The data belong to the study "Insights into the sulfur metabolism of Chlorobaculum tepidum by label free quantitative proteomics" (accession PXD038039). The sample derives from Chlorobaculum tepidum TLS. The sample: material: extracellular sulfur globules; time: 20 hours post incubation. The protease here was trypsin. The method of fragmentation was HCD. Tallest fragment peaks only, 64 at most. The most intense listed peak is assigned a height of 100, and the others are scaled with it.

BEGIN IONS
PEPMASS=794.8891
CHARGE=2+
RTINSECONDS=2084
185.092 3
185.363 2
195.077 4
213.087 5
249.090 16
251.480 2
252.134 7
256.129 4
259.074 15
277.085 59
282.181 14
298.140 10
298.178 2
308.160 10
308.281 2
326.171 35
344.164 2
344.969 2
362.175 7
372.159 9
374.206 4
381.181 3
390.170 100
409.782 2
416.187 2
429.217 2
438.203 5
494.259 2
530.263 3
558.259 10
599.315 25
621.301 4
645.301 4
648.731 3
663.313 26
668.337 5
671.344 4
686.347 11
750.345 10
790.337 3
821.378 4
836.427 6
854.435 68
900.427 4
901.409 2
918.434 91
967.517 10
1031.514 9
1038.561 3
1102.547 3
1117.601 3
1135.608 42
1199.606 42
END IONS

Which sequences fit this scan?
M(+15.99)EIPAIPASPQGM(+15.99)SK 99%

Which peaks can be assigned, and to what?
185.092 (internal SP), 213.087 (b2-CH4SO), 249.090 (a2), 256.129 (internal PAS), 259.074 (b2-H2O), 277.085 (b2), 282.181 (internal IPA), 326.171 (b3-CH4SO), 362.175 (a3), 372.159 (b3-H2O), 374.206 (y4-CH4SO), 381.181 (y3), 390.170 (b3), 438.203 (y4), 494.259 (b5-CH4SO), 530.263 (a5), 558.259 (b5), 599.315 (y6-CH4SO), 645.301 (y6-H2O), 663.313 (y6), 671.344 (b6), 686.347 (y7-CH4SO), 750.345 (y7), 821.378 (y8), 854.435 (y9-CH4SO), 900.427 (y9-H2O), 901.409 (y9-NH3), 918.434 (y9), 967.517 (y10-CH4SO), 1031.514 (y10), 1038.561 (y11-CH4SO), 1102.547 (y11), 1135.608 (y12-CH4SO), 1199.606 (y12)

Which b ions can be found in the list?
b2, b3, b5 and b6.